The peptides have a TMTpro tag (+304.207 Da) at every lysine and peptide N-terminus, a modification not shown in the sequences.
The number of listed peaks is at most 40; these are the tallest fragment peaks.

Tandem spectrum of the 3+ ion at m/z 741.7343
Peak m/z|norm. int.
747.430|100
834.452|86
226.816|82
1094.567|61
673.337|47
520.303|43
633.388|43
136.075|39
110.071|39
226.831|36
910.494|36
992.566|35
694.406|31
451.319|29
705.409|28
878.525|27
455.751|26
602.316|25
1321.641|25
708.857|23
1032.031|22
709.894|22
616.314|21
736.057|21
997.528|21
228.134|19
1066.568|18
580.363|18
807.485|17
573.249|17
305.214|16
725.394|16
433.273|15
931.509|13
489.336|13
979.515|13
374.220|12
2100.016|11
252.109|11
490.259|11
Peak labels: y1+ +K = 451.319, y2+ +E = 580.363, y3+ +N = 694.406, y4+ +L = 807.485, y5+ +A = 878.525, y6+ +N = 992.566, b2+ +LA = 489.336, b4+ +SE = 705.409, b5+ +E = 834.452, b6+ +P = 931.509, b7+ +Y = 1094.567, b8++ +H = 616.314, b9++ +N = 673.337, b10++ +A = 708.857, a7+ = 1066.568, precursor-NH3+++ = 736.057, int. LN = 228.134, int. HN = 252.109, imm(H) = 110.071, imm(Y) = 136.075, intact tag = 305.214
Top hit: LASEEPYHNALNEK
Posterior probability: 99%
Close rivals: none in contention
Formula: C86[13C]14H157N21[15N]4O31; Theoretical neutral mass: 2222.1828 Da; Mass error: -0.8 ppm; Share of listed intensity explained: 52%; Backbone bonds with an ion: 11 of 13; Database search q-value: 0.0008; Specificity: one end was not made by the enzyme; Order taken from the database: L1-A2, S3-E4

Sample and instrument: The peptides come from proteins digested with trypsin. The mass spectrometer used for acquisition was Orbitrap Fusion Lumos.